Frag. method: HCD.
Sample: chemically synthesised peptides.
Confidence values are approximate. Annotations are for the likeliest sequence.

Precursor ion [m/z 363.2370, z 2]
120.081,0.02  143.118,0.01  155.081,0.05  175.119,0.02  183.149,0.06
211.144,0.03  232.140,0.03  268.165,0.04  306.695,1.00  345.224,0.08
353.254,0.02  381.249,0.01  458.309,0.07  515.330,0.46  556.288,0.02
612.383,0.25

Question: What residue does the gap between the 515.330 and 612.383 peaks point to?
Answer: That is a gap of 97.053, so it matches proline (P) (residue mass 97.053).

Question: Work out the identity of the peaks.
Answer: 175.12 -> y_1, 232.14 -> y_2, 345.22 -> y_3, 458.31 -> y_4, 515.33 -> y_5, 612.38 -> y_6, 306.70 -> y_6(2+), 211.14 -> b_2, 268.17 -> b_3, 381.25 -> b_4, 183.15 -> a_2, 353.25 -> a_4, 155.08 -> int. PG

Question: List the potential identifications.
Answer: LPGLLGR
Reliability: 99%

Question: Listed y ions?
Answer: y1, y2, y3, y4, y5 and y6.

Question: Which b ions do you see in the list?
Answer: b2, b3 and b4.